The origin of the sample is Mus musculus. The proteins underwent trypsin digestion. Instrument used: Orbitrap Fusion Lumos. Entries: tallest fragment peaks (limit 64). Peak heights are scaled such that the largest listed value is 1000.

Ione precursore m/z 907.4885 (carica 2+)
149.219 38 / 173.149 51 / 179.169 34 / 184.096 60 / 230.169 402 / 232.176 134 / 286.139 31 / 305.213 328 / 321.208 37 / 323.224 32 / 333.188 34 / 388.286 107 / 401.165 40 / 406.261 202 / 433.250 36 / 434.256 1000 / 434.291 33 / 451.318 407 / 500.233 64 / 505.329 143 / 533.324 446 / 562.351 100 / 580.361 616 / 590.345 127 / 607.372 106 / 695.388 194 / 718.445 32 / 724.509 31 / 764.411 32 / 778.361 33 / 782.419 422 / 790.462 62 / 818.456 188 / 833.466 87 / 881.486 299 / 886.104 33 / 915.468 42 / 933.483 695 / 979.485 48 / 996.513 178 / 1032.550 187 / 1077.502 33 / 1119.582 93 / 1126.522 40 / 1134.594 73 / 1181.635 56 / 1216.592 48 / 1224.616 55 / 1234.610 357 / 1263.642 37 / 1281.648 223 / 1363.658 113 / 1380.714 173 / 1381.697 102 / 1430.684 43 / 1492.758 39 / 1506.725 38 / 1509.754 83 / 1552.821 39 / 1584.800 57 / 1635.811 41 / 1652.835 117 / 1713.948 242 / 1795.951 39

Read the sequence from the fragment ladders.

Since the precursor at m/z 907.4885 has charge 2+, its neutral mass is 1812.962 Da.

Here is the y series, read from the C-terminus and starting from water plus a proton (19.018):
y1 451.318: +432.300 = K(+304.21)
y2 580.361: +129.043 = E
y3 695.388: +115.027 = D
y4 782.419: +87.031 = S
y5 881.486: +99.067 = V
y6 996.513: +115.027 = D
y? 1224.616: +228.103 = tentatively D + L/I, or E + V, or M + P, or N + N, order unknown
y? 1281.648: +57.032 = G
y? 1380.714: +99.066 = V
MH+ minus the last y ion: 433.26 = E with the terminal +304.21

b series, N-terminal end first, starting from the mass of a proton (1.007):
b1 434.256: +433.249 = E with the terminal +304.21
b2 533.324: +99.068 = V
b3 590.345: +57.021 = G
b? 818.456: +228.111 = tentatively D + L/I, or E + V, or M + P, order unknown
b? 933.483: +115.027 = D
b? 1032.550: +99.067 = V
b? 1119.582: +87.032 = S
b? 1234.610: +115.028 = D
b? 1363.658: +129.048 = E
End of the b ladder to MH+ - H2O: 432.30 = K(+304.21)

These singly charged ions give only part of the sequence: (+304.21)-EVG[gap 228.111]DVSDEK(+304.21).

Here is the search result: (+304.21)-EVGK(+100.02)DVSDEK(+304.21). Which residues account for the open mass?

228.111: K(+100.02), 228.111 by calculation
Its calculated mass is 1812.960 Da, and the precursor gives 1812.962.

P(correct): 90%
Identified fragments: 451.318 y1 | 580.361 y2 | 695.388 y3 | 782.419 y4 | 881.486 y5 | 996.513 y6 | 1224.616 y7 | 1281.648 y8 | 1380.714 y9 | 434.256 b1 | 533.324 b2 | 590.345 b3 | 818.456 b4 | 933.483 b5 | 1032.550 b6 | 1119.582 b7 | 1234.610 b8 | 1363.658 b9 | 434.291 y1-NH3 | 764.411 y4-H2O | 979.485 y6-NH3 | 1263.642 y8-H2O | 915.468 b5-H2O | 1216.592 b8-H2O | 406.261 a1 | 505.329 a2 | 562.351 a3 | 790.462 a4 | 286.139 int(GK(+100.02)) | 401.165 int(GK(+100.02)D) | 500.233 int(VGK(+100.02)D) | 305.213 intact tag